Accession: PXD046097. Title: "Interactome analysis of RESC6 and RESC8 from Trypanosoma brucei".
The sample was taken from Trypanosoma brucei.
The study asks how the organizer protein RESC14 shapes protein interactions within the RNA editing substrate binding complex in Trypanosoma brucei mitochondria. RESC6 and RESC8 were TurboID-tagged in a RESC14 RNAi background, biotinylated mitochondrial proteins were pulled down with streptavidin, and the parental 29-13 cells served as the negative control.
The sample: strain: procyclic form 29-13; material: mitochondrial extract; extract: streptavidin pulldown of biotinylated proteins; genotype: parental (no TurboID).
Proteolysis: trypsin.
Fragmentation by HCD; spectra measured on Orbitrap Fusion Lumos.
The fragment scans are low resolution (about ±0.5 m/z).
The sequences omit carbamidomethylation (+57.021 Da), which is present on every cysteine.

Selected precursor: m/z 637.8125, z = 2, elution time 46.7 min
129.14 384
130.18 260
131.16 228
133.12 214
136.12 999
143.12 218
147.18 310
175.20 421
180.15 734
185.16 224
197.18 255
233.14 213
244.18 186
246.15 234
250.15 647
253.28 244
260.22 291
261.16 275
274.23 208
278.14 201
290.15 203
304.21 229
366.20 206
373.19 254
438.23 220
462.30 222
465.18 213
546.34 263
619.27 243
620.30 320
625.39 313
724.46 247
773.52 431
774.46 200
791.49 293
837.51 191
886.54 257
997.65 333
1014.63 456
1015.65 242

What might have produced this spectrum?
NYCLVYSDIK [firm]

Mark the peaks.
136.12 is imm. Y, 250.15 is a2, 129.14 is y1-H2O, 997.65 is y8, 625.39 is y5, 147.18 is y1, 260.22 is y2, 724.46 is y6, 304.21 is y5-H2O^2, 462.30 is y4, 438.23 is b3, 278.14 is b2, 837.51 is y7

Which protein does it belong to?
deoxyribose-phosphate aldolase (Tb07.10C21.320, Q582I3), residues 159 to 168.

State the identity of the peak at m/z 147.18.
mz=147.18; ion=y1; description=the last residue (K), charge 1+

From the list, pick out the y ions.
y1, y2, y4, y5, y6, y7 and y8.